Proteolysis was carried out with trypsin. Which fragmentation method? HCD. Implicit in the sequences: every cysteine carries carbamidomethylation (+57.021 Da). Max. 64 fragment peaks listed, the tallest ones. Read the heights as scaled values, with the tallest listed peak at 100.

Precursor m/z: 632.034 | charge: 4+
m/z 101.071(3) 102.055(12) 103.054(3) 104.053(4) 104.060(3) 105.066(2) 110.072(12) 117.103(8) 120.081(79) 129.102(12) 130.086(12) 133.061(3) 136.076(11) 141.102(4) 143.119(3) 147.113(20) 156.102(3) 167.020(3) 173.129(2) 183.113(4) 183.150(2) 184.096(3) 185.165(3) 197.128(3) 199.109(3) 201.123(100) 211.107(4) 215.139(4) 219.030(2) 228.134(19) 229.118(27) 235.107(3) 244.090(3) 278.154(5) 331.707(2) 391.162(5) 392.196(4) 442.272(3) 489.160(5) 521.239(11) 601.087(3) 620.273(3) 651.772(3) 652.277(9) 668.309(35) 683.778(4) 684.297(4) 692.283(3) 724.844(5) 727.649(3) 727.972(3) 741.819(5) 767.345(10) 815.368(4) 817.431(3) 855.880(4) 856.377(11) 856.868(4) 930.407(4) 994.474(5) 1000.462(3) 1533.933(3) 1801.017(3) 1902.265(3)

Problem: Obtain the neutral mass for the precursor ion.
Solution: Multiplying (m/z − 1.00728) by 4 gives a neutral mass of 2524.107 Da.

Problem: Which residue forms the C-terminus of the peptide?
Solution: It is lysine (K).

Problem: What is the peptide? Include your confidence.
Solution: DLVQLTHYHDPEM(ox)DFFENMK
Confidence in the match: confident
Runners-up: none

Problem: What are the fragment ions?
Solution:
- Q immonium, 101.07
- E immonium, 102.06
- M immonium, 104.05
- H immonium, 110.07
- F immonium, 120.08
- y1-H2O, 129.10
- y1-NH3, 130.09
- Y immonium, 136.08
- y1, 147.11
- internal LT-H2O, 197.13
- a2, 201.12
- b2-H2O, 211.11
- internal LT, 215.14
- internal VQ, 228.13
- b2, 229.12
- y2, 278.15
- internal FEN, 391.16
- y3, 392.20
- y4, 521.24
- y10-CH4SO 2+, 620.27
- y10 2+, 652.28
- y5, 668.31
- b12 2+, 724.84
- y6, 815.37
- b14 2+, 855.88
- y7, 930.41

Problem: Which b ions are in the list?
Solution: b2, b12 and b14.

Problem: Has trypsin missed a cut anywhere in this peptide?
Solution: Zero missed sites.

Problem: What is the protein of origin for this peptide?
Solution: Small subunit processome component 20 homolog (UTP20, O75691), residues 1560 to 1579.